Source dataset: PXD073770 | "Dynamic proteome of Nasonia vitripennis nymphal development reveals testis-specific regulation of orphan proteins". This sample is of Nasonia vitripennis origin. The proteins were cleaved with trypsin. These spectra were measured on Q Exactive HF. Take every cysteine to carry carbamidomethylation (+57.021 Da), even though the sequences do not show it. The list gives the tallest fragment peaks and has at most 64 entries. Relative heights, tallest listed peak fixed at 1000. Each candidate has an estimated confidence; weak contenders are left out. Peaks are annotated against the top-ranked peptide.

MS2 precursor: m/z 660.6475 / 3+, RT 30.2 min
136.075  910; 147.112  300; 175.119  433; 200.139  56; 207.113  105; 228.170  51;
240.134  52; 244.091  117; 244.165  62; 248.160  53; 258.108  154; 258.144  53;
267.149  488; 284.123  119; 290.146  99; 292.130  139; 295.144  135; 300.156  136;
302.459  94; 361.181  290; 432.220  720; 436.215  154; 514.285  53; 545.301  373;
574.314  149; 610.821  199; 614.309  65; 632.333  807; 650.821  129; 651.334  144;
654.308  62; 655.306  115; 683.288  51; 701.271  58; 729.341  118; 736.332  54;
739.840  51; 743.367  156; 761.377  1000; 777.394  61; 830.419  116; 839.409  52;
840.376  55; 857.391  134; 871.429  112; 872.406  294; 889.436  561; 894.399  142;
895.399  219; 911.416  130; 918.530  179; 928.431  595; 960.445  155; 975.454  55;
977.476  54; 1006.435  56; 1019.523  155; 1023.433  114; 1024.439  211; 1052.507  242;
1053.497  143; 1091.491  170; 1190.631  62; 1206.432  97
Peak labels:
| m/z | ion |
|---|---|
| 175.119 | y1 |
| 290.146 | y2 |
| 361.181 | y3 |
| 432.220 | y4 |
| 545.301 | y5 |
| 632.333 | y6 |
| 761.377 | y7 |
| 889.436 | y8 |
| 1052.507 | y9 |
| 228.170 | b2 |
| 614.309 | b5 |
| 729.341 | b6 |
| 857.391 | b7 |
| 928.431 | b8 |
| 1091.491 | b9 |
| 743.367 | y7-H2O |
| 871.429 | y8-H2O |
| 872.406 | y8-NH3 |
| 436.215 | y8-H2O²⁺ |
| 840.376 | b7-NH3 |
| 911.416 | b8-NH3 |
| 894.399 | b16-H2O²⁺ |
| 240.134 | KE-H2O internal |
| 244.091 | QD internal |
| 258.108 | EQ internal |
| 258.144 | KE internal |
| 292.130 | YQ internal |
| 136.075 | Y immonium |
Candidates:
1. VKEEQDQAYQESLAADR | 99%
Modifications: none
Mass error: -1.3 ppm
Share of listed intensity explained: 65%
Bonds covered: 13 of 16
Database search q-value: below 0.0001